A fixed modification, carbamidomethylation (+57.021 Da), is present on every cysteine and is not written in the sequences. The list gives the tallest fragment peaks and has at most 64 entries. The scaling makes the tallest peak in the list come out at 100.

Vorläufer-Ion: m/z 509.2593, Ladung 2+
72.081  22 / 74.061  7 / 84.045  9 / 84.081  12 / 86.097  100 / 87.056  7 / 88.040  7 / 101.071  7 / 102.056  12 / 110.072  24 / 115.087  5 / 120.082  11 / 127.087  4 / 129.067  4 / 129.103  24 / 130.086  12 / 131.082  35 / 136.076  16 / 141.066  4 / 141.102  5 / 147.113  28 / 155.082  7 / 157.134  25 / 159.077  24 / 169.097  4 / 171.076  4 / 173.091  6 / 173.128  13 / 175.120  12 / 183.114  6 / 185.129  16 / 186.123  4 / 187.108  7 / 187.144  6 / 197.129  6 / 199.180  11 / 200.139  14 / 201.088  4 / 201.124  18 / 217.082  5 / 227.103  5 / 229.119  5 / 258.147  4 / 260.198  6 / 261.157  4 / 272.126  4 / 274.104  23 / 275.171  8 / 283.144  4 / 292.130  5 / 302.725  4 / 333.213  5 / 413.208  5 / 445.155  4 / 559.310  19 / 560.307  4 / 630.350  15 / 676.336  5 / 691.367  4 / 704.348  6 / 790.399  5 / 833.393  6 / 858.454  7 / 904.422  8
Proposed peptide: LAEAEDEIK - confident, 99%
Elemental formula: C43H72N10O18; Precursor mass error: +1.4 ppm; Explained intensity: 39%; Bond coverage: 5 of 8; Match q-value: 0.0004; From protein: EEA1 (eea-1, G5ED80)
Peak annotations: [(86.097, "Imm-L/I"), (147.113, "y1"), (157.134, "a2"), (129.103, "y1-H2O"), (185.129, "b2"), (84.081, "Imm-K-NH3"), (102.056, "Imm-E"), (130.086, "y1-NH3"), (84.045, "Imm-E-H2O"), (904.422, "y8"), (88.040, "Imm-D"), (704.348, "y6"), (260.198, "y2"), (833.393, "y7"), (445.155, "internal EAED"), (272.126, "internal AEA")]

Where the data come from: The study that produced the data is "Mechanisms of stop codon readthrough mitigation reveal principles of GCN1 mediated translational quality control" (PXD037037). Organisms in this study: Caenorhabditis elegans and Homo sapiens. Cleavage enzyme: trypsin. Run on Q Exactive HF, fragmented with HCD.